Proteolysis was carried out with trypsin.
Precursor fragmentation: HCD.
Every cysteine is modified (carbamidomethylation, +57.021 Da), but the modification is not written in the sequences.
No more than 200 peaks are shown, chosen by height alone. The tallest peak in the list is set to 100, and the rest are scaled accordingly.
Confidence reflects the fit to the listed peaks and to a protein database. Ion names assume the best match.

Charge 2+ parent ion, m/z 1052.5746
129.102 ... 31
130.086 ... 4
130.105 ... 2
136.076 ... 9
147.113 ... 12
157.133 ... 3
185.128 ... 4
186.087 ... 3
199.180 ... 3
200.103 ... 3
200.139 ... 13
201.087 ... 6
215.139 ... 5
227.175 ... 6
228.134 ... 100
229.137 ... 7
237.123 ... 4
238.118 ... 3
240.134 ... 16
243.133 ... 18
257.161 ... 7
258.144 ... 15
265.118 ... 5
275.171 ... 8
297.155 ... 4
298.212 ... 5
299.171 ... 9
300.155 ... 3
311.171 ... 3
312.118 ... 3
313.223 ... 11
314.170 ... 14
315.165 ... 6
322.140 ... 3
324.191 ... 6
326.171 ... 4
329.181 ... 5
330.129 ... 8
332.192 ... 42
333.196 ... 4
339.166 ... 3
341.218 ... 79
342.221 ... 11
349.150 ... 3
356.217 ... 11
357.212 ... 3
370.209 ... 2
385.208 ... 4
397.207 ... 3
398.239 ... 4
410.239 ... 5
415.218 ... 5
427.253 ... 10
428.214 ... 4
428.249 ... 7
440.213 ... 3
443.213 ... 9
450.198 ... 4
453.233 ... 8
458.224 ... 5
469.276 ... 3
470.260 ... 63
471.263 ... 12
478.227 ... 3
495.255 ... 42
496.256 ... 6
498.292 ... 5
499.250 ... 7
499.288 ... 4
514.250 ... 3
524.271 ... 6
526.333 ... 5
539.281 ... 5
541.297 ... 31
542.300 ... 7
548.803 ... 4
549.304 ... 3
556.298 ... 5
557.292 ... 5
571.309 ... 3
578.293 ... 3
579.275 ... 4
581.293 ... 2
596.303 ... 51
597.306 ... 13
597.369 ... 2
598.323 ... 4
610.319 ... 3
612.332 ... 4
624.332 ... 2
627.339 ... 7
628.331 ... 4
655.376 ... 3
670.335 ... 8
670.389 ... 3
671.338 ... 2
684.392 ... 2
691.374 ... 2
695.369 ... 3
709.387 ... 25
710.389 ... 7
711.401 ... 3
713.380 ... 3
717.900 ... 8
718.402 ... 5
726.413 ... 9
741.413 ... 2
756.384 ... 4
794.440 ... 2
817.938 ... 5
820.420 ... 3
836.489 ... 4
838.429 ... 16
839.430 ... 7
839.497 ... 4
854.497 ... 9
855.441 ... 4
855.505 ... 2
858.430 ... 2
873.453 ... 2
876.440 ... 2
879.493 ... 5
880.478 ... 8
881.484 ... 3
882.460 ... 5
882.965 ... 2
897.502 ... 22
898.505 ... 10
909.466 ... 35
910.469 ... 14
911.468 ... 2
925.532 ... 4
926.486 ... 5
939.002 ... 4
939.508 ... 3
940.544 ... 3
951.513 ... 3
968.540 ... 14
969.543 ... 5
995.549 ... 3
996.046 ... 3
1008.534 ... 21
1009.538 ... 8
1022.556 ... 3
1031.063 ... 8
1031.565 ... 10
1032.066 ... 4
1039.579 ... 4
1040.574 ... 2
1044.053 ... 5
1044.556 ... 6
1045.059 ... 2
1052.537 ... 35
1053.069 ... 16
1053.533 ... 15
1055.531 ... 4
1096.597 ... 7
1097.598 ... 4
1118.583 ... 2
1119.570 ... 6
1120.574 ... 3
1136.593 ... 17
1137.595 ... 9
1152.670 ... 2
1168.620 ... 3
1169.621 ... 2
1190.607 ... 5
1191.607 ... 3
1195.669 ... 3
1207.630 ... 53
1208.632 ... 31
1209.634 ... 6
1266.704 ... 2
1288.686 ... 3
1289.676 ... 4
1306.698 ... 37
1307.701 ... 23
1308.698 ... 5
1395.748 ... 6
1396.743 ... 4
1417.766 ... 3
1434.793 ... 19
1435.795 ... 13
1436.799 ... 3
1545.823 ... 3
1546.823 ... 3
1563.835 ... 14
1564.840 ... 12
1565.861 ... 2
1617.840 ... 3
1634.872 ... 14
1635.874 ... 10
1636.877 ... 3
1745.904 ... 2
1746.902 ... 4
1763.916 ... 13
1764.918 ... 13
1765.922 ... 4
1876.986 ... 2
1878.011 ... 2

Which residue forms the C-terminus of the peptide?
Lysine [K].

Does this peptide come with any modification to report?
Yes, modified as follows: carbamylation on the N-terminus.

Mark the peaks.
147.113 y1 | 275.171 y2 | 332.192 y3 | 495.255 y4 | 596.303 y5 | 709.387 y6 | 838.429 y7 | 909.466 y8 | 1008.534 y9 | 1136.593 y10 | 1207.630 y11 | 1306.698 y12 | 1434.793 y13 | 717.900 y13^2 | 1563.835 y14 | 1634.872 y15 | 817.938 y15^2 | 1763.916 y16 | 882.460 y16^2 | 1876.986 y17 | 939.002 y17^2 | 995.549 y18^2 | 228.134 b2 | 341.218 b3 | 470.260 b4 | 541.297 b5 | 670.335 b6 | 897.502 b8 | 968.540 b9 | 1096.597 b10 | 548.803 b10^2 | 1195.669 b11 | 1266.704 b12 | 1395.748 b13 | 129.102 y1-18 | 130.086 y1-17 | 257.161 y2-18 | 258.144 y2-17 | 315.165 y3-17 | 478.227 y4-17 | 578.293 y5-18 | 579.275 y5-17 | 691.374 y6-18 | 820.420 y7-18 | 1118.583 y10-18 | 1119.570 y10-17 | 1190.607 y11-17 | 1288.686 y12-18 | 1289.676 y12-17 | 1417.766 y13-17 | 1545.823 y14-18 | 1617.840 y15-17 | 1745.904 y16-18 | 1746.902 y16-17 | 873.453 y16-18^2 | 879.493 b8-18 | 880.478 b8-17 | 951.513 b9-17 | 200.139 a2 | 313.223 a3 | 940.544 a9 | 1044.053 precursor-17^2 | 186.087 int(GQ) | 199.180 int(LI-28) | 200.103 int(AQ) | 201.087 int(EA) | 215.139 int(IT) | 227.175 int(LI) | 237.123 int(TY-28) | 243.133 int(IE) | 265.118 int(TY) | 299.171 int(VAQ) | 300.155 int(VAE) | 311.171 int(AEK-18) | 312.118 int(EAE-18) | 314.170 int(IEA) | 322.140 int(TYG) | 329.181 int(AEK) | 330.129 int(EAE) | 349.150 int(YGQ) | 356.217 int(LIE) | 357.212 int(EKV) | 370.209 int(AQVA) | 398.239 int(VAQV) | 415.218 int(AEIT) | 427.253 int(LIEA) | 428.214 int(QVAE) | 428.249 int(AEKV) | 443.213 int(IEAE) | 450.198 int(TYGQ) | 458.224 int(EAEK) | 136.076 immonium Y | 130.105 y1-18 isotope | 229.137 b2 isotope | 333.196 y3 isotope | 342.221 b3 isotope | 471.263 b4 isotope | 496.256 y4 isotope | 542.300 b5 isotope | 549.304 b10^2 isotope | 597.306 y5 isotope | 671.338 b6 isotope | 710.389 y6 isotope | 718.402 y13^2 isotope | 839.430 y7 isotope | 881.484 b8-17 isotope | 882.965 y16^2 isotope | 898.505 b8 isotope | 910.469 y8 isotope | 911.468 y8 2nd isotope | 939.508 y17^2 isotope | 969.543 b9 isotope | 996.046 y18^2 isotope | 1009.538 y9 isotope | 1044.556 precursor-17^2 isotope | 1045.059 precursor-17^2 2nd isotope | 1097.598 b10 isotope | 1120.574 y10-17 isotope | 1137.595 y10 isotope | 1191.607 y11-17 isotope | 1208.632 y11 isotope | 1209.634 y11 2nd isotope | 1307.701 y12 isotope | 1308.698 y12 2nd isotope | 1396.743 b13 isotope | 1435.795 y13 isotope | 1436.799 y13 2nd isotope | 1546.823 y14-18 isotope | 1564.840 y14 isotope | 1635.874 y15 isotope | 1636.877 y15 2nd isotope | 1764.918 y16 isotope | 1765.922 y16 2nd isotope

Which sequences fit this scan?
(carb)-ALIEAEKVAQVAEITYGQK
Match confidence: 99%